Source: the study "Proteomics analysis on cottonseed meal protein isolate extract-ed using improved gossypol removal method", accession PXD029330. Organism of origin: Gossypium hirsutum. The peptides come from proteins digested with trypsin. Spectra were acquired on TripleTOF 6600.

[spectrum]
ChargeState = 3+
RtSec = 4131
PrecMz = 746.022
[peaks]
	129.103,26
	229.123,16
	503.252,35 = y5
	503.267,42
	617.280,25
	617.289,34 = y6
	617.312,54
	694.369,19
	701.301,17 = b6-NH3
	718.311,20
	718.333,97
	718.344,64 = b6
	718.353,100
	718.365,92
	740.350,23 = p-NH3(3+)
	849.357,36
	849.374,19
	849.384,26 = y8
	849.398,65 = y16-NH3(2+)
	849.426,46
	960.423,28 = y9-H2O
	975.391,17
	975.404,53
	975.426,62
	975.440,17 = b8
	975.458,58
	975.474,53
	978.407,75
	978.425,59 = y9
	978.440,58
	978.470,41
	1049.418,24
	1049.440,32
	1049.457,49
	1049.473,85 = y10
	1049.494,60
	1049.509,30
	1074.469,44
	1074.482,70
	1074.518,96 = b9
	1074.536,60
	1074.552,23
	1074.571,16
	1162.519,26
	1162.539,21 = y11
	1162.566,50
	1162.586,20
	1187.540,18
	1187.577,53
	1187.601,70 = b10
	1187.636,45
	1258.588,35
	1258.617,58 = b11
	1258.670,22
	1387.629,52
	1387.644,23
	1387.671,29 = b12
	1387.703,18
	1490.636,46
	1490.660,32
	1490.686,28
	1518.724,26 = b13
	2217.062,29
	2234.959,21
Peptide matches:
1. DYDKPVQEVLAEMTNGGVDR (strong, 90%)
Mods: none | Share of listed intensity explained: 28% | Bonds covered: 9 of 19 | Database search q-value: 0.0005 | Order not fixed by the main ion series: D1-V6, Q7-E8, G16-R20